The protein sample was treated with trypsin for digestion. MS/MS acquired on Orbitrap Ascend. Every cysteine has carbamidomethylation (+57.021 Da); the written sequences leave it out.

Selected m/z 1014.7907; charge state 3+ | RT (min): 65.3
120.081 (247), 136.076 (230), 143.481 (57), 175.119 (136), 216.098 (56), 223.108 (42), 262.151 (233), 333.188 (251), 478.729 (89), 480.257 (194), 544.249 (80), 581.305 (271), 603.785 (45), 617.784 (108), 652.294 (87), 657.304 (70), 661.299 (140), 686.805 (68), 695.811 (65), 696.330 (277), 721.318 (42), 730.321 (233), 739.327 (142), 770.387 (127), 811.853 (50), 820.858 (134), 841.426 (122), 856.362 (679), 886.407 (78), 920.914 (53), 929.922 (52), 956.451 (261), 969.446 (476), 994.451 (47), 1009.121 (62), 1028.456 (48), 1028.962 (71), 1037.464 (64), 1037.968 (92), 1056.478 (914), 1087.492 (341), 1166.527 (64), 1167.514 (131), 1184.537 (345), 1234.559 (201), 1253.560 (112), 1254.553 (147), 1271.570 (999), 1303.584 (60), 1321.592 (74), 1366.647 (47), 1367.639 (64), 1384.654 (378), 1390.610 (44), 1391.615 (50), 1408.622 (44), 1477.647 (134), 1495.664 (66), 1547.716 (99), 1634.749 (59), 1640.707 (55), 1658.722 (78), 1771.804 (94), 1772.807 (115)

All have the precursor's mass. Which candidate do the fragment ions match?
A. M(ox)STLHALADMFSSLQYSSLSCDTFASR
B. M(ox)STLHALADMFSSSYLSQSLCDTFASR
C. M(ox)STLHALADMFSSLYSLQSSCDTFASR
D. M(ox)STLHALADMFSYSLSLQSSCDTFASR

Answer B: M(ox)STLHALADMFSSSYLSQSLCDTFASR. b and y ions matched to peaks: 21 for A, 32 for B, 23 for C and 21 for D.

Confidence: confident
Annotated peaks:
ion	m/z
immonium F	120.081
immonium Y	136.076
y1	175.119
internal SQ	216.098
y2	262.151
y3	333.188
b9++	478.729
y4	480.257
b10++	544.249
y5	581.305
b11++	617.784
b12-H2O++	652.294
b6	657.304
b12++	661.299
b13-H2O++	695.811
y6	696.330
b14-H2O++	739.327
b7	770.387
b15-H2O++	820.858
b8	841.426
y7	856.362
b16++	886.407
b17-H2O++	920.914
b17++	929.922
b9	956.451
y8	969.446
parent-NH3+++	1009.121
b19-H2O++	1028.456
b19-NH3++	1028.962
b19++	1037.464
b19++ 13C	1037.968
y9	1056.478
b10	1087.492
y10-H2O	1166.527
y10-NH3	1167.514
y10	1184.537
b11	1234.559
y11-H2O	1253.560
y11-NH3	1254.553
y11	1271.570
b12-H2O	1303.584
b12	1321.592
y12-H2O	1366.647
y12-H2O 13C	1367.639
y12	1384.654
b13-H2O	1390.610
b13-H2O 13C	1391.615
b13	1408.622
b14-H2O	1477.647
b14	1495.664
y13	1547.716
y14	1634.749
b15-H2O	1640.707
b15	1658.722
b16	1771.804
b16 13C	1772.807